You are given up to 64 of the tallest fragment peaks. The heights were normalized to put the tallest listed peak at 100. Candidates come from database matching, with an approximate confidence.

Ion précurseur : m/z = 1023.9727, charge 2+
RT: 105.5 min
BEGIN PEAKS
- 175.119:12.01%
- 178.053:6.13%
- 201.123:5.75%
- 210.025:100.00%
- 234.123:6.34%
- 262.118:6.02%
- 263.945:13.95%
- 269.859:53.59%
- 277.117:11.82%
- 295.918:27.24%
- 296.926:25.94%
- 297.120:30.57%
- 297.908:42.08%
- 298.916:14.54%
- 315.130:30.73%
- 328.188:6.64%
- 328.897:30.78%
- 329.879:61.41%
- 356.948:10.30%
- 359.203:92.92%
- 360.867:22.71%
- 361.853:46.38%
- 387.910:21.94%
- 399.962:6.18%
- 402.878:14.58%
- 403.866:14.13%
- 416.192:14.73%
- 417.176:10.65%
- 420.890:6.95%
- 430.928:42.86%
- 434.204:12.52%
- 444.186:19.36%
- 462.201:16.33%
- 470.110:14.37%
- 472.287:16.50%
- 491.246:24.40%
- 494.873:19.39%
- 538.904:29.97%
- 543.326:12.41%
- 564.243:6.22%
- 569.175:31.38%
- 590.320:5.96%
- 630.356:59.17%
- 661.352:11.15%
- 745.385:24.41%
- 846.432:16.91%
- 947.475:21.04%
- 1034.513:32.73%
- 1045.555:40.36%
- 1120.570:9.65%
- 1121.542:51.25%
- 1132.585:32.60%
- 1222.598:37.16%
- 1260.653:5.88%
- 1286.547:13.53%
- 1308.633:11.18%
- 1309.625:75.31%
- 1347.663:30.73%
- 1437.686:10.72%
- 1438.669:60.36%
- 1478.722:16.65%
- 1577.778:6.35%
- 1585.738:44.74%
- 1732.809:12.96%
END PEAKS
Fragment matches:
y1	175.119
int(NF-CO)	234.123
int(NF)	262.118
int(FE)	277.117
b3-H2O	297.120
b3	315.130
y3	359.203
a4	434.204
b4-H2O	444.186
b4	462.201
y4	472.287
y5	543.326
y6	630.356
y7	745.385
y8	846.432
y9	947.475
y10	1034.513
y11	1121.542
y12	1222.598
y13	1309.625
y14	1438.669
y15	1585.738
y16	1732.809
Suggested sequence: EANFFESTSSTTN[Deamidated]SALPSR (prob. 0.90)
Monoisotopic mass: 2045.9178 Da
Error: +6.4 ppm
Cleavages seen: 15 of 18
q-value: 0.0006
Protein match: LD37169p (dHspB8, Q9VWG1)
Location: 52-70
Organism: Drosophila melanogaster
Observed mass: 2045.931 Da
Order taken from the database: E1-N3, P17-S18

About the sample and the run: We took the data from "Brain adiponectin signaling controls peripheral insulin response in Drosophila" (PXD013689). Organism of origin: Drosophila melanogaster. Sample details: material: whole larvae lysate; extract: anti-Myc immunoprecipitation. Proteins were subjected to digestion with trypsin. Data acquired on Q Exactive.